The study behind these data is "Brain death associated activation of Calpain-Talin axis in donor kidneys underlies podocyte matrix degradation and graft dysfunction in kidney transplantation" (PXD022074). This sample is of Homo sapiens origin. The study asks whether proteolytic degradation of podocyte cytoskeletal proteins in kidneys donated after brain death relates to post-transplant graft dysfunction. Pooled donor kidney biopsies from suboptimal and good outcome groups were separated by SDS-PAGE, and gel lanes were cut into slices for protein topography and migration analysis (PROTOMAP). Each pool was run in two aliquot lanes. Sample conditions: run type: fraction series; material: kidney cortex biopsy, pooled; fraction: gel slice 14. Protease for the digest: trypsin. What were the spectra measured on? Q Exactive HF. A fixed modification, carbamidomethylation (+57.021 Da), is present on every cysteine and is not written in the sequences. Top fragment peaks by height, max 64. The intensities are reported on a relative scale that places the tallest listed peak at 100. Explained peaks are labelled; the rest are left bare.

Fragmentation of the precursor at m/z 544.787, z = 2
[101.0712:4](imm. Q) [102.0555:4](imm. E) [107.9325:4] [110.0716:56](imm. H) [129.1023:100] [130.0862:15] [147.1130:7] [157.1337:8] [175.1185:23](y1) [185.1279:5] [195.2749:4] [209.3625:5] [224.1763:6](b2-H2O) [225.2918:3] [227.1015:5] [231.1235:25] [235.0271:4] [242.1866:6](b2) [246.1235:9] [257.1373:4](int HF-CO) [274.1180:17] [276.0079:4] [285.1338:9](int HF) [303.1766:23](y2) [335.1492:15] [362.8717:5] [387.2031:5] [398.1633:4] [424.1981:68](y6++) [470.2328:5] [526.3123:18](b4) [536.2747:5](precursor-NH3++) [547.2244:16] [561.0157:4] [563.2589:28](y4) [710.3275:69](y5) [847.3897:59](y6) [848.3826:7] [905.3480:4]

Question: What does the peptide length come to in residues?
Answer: 8 residues.

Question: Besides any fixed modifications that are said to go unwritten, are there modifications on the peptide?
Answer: No.

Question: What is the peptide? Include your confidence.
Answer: LKHFMEQR
Probability: 0.98
Competing matches: none found

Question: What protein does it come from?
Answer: Acyl-CoA dehydrogenase family member 10 (ACAD10, Q6JQN1), residues 670 to 677.

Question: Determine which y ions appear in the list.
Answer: y1, y2, y4, y5 and y6.

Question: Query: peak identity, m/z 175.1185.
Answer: What appears at m/z 175.1185 is y1, namely the last residue (R), charge 1+.

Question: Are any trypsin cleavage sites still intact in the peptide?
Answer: n = 1; after K2.